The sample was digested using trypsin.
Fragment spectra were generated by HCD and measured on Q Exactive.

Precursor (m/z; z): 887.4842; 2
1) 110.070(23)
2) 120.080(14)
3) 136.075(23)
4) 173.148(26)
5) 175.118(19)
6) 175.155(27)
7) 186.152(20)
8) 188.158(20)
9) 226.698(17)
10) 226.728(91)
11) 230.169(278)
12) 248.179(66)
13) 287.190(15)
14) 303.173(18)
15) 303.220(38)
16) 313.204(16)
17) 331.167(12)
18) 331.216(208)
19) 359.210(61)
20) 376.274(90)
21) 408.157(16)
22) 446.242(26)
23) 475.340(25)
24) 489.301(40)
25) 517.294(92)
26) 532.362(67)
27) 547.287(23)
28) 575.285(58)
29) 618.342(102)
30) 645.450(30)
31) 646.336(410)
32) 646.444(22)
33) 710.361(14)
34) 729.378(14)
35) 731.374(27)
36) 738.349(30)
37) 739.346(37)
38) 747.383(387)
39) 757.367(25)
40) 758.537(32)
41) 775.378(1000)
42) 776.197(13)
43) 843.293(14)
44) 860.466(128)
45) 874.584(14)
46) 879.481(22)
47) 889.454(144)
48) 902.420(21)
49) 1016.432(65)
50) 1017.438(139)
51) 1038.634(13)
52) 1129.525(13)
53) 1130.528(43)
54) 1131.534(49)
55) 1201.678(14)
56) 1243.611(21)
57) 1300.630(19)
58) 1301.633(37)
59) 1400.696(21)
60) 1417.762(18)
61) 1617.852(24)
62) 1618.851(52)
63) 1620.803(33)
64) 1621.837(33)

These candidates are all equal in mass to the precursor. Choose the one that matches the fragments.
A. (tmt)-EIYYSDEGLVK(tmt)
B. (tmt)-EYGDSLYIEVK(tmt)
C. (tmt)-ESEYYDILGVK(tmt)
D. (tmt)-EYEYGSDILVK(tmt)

C, namely (tmt)-ESEYYDILGVK(tmt). Matched b and y ions per candidate: 5 for A, 3 for B, 11 for C and 3 for D.

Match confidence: 0.99
Fragment matches:
136.075 → Imm-Y
230.169 → cleaved tag
331.216 → a1
359.210 → b1
376.274 → y1
446.242 → b2
475.340 → y2
532.362 → y3
547.287 → a3
575.285 → b3
645.450 → y4
646.444 → y4 M+1
710.361 → a4
738.349 → b4
758.537 → y5
1016.432 → b6
1129.525 → b7